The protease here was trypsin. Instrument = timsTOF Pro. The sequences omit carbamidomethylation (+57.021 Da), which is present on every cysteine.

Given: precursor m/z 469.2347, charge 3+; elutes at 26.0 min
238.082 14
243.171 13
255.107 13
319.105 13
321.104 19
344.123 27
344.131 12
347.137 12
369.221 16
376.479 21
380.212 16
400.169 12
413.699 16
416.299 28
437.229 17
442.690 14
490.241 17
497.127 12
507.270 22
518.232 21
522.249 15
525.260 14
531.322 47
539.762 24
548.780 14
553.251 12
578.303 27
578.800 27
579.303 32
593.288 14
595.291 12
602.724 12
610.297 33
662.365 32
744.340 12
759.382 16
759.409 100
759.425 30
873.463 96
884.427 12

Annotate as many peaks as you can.
416.299 is y3 | 531.322 is y4 | 662.365 is y5 | 759.425 is y6 | 380.212 is y6++ | 873.463 is y7 | 437.229 is y7++ | 610.297 is y11++ | 744.340 is b8 | 578.303 is y11-CH4SO++ | 319.105 is internal-GM[+15.9949]N | 347.137 is internal-AAGM[+15.9949] | 578.800 is y11-CH4SO++ isotope | 579.303 is y11-CH4SO++ 2nd isotope

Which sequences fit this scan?
1. SVAAGM[+15.9949]NPMDLKR	0.99

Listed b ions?
b8.

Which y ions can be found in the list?
y3, y4, y5, y6, y7 and y11.